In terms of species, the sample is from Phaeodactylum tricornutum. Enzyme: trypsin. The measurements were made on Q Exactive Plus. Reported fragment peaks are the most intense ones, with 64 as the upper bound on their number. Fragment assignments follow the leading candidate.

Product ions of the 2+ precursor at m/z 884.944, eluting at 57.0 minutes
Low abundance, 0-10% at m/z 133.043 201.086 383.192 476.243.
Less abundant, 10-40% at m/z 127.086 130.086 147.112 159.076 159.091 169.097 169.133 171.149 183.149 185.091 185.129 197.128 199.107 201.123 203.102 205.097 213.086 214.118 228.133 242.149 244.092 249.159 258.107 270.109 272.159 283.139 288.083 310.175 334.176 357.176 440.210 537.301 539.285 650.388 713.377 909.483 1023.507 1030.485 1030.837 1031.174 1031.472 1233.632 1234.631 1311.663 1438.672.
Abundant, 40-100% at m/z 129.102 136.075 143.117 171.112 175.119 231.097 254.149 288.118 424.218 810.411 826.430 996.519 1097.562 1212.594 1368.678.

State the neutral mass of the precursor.
With 1.00728 as the proton mass, (m/z − 1.00728) × 2 = 1767.873 Da.

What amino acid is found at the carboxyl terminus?
That is lysine (K).

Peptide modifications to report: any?
Yes. The peptide carries the following: carbamidomethylation on C11.

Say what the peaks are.
a2 143.117
y10 1212.594
Y immonium 136.075
y1-H2O 129.102
y3 424.218
b2 171.112
internal-TE 231.097
b3-H2O 254.149
y12 1368.678
y6 810.411
y9 1097.562
internal-TEG 288.118
y8 996.519
y1 147.112
y4 537.301
b3 272.159
y2 310.175
internal-LN 228.133
y1-NH3 130.086
y5 650.388
internal-TE-CO 203.102
internal-TE-H2O 213.086
y7 909.483
internal-TEG-H2O 270.109
y11 1311.663
b6-H2O 539.285
b5-H2O 440.210
C(cam) immonium 133.043
b4-H2O 383.192

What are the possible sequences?
GITEGVDTSVC(+57.02)LLNYK
Confidence: near certain, 99%